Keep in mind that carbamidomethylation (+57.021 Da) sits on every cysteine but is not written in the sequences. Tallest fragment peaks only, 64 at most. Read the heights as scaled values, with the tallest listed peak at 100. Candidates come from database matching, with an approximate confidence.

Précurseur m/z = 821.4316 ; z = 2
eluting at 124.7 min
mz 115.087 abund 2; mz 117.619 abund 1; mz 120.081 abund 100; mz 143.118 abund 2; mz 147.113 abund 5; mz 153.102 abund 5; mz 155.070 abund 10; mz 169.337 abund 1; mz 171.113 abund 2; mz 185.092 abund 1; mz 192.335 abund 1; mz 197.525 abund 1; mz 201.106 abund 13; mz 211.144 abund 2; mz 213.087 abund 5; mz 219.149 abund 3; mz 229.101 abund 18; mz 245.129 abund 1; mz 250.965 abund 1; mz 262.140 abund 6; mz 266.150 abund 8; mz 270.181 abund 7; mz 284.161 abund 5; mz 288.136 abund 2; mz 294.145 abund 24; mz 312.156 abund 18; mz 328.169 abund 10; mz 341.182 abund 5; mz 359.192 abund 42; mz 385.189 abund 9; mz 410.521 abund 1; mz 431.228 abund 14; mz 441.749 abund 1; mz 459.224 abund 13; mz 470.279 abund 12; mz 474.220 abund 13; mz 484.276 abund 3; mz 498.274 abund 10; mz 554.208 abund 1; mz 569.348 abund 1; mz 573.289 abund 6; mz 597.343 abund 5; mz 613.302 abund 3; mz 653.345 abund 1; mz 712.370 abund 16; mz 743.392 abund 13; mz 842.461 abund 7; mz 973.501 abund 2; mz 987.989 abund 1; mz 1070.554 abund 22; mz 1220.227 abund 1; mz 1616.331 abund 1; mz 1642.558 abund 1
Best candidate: (pyro)-QTVFLPMVGLVDPDK
Reliability: 99%
PTMs: cyclisation to pyroglutamate on the N-terminus
Precursor mass error: +0.2 ppm
Intensity explained: 83%
Cleavages seen: 12 of 14
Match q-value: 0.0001
Neutral mass: 1640.849 Da
Matched peaks:
m/z 120.08: immonium F
m/z 359.19: y3
m/z 294.15: b3-18
m/z 1070.55: y10
m/z 312.16: b3
m/z 229.10: internal PM
m/z 431.23: a4
m/z 459.22: b4
m/z 201.11: internal PM-28
m/z 474.22: y4
m/z 743.39: y7
m/z 498.27: internal PMVGL
m/z 328.17: internal PMV
m/z 385.19: internal PMVG
m/z 270.18: internal VGL
m/z 842.46: y8
m/z 573.29: y5
m/z 262.14: y2
m/z 284.16: a3
m/z 597.34: internal PMVGLV
m/z 147.11: y1
m/z 213.09: b2
m/z 341.18: y3-18
m/z 171.11: internal GL
m/z 143.12: internal GL-28
m/z 211.14: internal LP
m/z 288.14: internal MVG
m/z 973.50: y9
m/z 185.09: a2

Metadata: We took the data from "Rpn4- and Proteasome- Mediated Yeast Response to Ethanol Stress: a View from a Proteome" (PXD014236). Organism(s): Saccharomyces cerevisiae. Recorded for this sample: medium: YPD. Peptides were produced with trypsin as the protease. Run on Q Exactive HF.